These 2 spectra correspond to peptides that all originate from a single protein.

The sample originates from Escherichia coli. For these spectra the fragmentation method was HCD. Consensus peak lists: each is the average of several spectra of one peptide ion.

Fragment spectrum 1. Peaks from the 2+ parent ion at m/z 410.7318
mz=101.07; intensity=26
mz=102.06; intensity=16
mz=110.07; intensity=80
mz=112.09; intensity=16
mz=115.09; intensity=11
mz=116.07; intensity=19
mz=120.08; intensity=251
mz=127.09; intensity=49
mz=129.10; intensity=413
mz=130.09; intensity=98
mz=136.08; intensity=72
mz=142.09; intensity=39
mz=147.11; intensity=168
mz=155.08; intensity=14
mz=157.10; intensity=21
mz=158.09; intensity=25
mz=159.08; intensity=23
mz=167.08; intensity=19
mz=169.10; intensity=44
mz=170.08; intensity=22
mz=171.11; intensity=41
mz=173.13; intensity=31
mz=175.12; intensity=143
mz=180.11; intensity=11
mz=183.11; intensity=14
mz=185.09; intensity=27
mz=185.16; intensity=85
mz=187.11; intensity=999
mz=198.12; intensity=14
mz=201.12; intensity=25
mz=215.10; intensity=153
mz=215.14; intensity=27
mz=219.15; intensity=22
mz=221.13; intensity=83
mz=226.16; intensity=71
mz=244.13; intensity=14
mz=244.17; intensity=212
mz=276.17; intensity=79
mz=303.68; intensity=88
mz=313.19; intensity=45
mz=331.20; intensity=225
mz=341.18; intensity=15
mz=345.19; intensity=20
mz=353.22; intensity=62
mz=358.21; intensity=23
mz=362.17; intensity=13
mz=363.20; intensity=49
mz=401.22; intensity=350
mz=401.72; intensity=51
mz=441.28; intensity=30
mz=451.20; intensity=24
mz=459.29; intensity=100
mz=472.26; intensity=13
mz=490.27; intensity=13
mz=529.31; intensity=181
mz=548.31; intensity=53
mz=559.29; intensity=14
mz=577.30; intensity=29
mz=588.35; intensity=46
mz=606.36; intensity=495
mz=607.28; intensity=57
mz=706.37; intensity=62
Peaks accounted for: 147.11: y1 +K; 244.17: y2 +P; 331.20: y3 +S; 459.29: y4 +K; 606.36: y5 +F; 303.68: y5^2; 353.22: y6^2 +V; 215.10: b2 +DV; 362.17: b3 +F; 490.27: b4 +K; 577.30: b5 +S; 129.10: y1-H2O; 130.09: y1-NH3; 226.16: y2-H2O; 313.19: y3-H2O; 441.28: y4-H2O; 588.35: y5-H2O; 472.26: b4-H2O; 559.29: b5-H2O; 187.11: a2; 401.72: precursor-H2O^2; 157.10: internal SP-CO; 167.08: internal SP-H2O; 185.09: internal SP; 276.17: internal FK; 345.19: internal FKS-H2O; 363.20: internal FKS; 120.08: immonium F
Assignment: DVFKSPK - 99%

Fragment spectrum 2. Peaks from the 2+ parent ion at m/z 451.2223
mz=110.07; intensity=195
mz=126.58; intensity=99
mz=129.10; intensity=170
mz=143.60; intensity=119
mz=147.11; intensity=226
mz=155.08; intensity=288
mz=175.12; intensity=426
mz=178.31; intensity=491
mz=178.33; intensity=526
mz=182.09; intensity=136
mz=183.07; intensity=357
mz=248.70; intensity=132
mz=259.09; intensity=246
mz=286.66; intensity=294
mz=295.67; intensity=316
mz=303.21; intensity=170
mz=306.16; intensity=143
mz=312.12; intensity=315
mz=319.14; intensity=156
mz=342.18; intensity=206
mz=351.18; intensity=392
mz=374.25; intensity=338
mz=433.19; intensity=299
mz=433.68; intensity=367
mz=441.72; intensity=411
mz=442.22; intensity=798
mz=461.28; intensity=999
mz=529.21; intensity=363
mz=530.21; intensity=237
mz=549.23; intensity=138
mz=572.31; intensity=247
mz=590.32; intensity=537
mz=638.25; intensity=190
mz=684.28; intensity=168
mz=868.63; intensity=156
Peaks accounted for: 175.12: y1 +R; 303.21: y2 +K; 374.25: y3 +A; 461.28: y4 +S; 590.32: y5 +E; 295.67: y5^2; 183.07: b2 +E(pyro)A; 312.12: b3 +E; 572.31: y5-H2O; 286.66: y5-H2O^2; 351.18: y6-H2O^2; 155.08: a2; 442.22: precursor-H2O^2; 259.09: internal EE
Assignment: E(pyro)AEESAKR - 99%

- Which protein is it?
  Translation initiation factor IF-2 (infB, P0A705).

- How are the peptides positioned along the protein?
  EAEESAKR (119-126), DVFKSPK (802-808).

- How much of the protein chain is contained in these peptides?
  15 of 890 amino acid residues (2%).